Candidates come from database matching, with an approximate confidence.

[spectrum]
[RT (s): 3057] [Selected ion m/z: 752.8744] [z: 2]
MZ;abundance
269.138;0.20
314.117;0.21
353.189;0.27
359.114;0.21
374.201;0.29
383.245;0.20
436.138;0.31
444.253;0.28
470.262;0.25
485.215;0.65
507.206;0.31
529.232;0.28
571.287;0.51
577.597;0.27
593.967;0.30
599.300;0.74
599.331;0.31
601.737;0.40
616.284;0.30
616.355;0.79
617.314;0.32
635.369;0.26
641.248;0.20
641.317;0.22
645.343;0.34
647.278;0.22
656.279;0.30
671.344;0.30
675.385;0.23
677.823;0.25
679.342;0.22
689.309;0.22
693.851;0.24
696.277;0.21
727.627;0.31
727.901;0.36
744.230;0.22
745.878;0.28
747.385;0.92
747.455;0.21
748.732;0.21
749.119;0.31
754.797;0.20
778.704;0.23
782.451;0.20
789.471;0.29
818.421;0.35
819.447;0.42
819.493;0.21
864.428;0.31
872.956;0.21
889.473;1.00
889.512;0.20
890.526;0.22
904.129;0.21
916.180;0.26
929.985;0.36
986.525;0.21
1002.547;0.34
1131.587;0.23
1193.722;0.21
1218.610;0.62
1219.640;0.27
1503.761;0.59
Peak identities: 747.385 [y6] | 818.421 [y7] | 889.473 [y8] | 1002.547 [y9] | 1131.587 [y10] | 1218.610 [y11] | 616.284 [b7]
Shortlist:
- GSAASELAAMLEAQR, probability 90%
Formula: C61H105N19O23S; Theoretical neutral mass: 1503.7351 Da; Precursor mass error: -0.6 ppm; Share of listed intensity explained: 18%; Cleavages seen: 6 of 14; Order taken from the database: G1-A4, M10-R15

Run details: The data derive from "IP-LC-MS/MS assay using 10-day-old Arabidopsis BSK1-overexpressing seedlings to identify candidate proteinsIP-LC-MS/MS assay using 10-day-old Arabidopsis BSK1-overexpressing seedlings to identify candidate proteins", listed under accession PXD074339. The sample originates from Arabidopsis thaliana. Conditions of this sample: material: seedlings; time: 10 days; extract: anti-GFP immunoprecipitation. Protein digestion was performed with trypsin. The instrument was timsTOF Pro, and the fragmentation method was CID.